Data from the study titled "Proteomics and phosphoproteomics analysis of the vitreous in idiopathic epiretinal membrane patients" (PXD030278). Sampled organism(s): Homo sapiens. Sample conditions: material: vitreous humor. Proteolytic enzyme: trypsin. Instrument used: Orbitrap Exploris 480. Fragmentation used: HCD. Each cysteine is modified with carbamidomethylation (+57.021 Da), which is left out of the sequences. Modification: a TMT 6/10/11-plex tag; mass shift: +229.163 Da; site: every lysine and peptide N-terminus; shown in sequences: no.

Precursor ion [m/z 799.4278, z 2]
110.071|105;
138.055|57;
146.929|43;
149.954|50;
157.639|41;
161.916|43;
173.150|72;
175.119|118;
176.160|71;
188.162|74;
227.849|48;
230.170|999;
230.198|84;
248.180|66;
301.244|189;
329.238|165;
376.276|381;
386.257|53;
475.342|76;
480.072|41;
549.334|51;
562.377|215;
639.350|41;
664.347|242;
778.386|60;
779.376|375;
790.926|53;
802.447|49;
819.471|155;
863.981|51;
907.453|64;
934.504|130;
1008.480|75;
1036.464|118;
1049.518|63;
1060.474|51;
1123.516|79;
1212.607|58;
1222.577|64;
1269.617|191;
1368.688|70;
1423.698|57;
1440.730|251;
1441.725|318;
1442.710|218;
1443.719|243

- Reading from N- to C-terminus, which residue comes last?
  Lysine, written K.

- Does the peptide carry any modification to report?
  No, nothing to report.

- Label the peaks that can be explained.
  tag ion (230.170), y1 (376.276), b5 (779.376), b4 (664.347), y3 (562.377), y9 (1269.617), a1 (301.244), b1 (329.238), y5 (819.471), y6 (934.504), b7 (1036.464), b8 (1123.516), y2 (475.342), a7 (1008.480), b6 (907.453), b9 (1222.577), y7 (1049.518), y8 (1212.607), p-NH3²⁺ (790.926), b2 (386.257), b3 (549.334), y5-NH3 (802.447)

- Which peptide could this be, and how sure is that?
  VGYDDQESVK [near certain]

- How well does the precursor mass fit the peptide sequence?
  Calc. m/z 799.4273, error +0.6 ppm.

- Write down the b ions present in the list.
  b1, b2, b3, b4, b5, b6, b7, b8 and b9.

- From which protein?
  Chitinase-3-like protein 1 (CHI3L1, P36222), residues 326 to 335.

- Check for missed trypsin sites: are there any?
  There are none.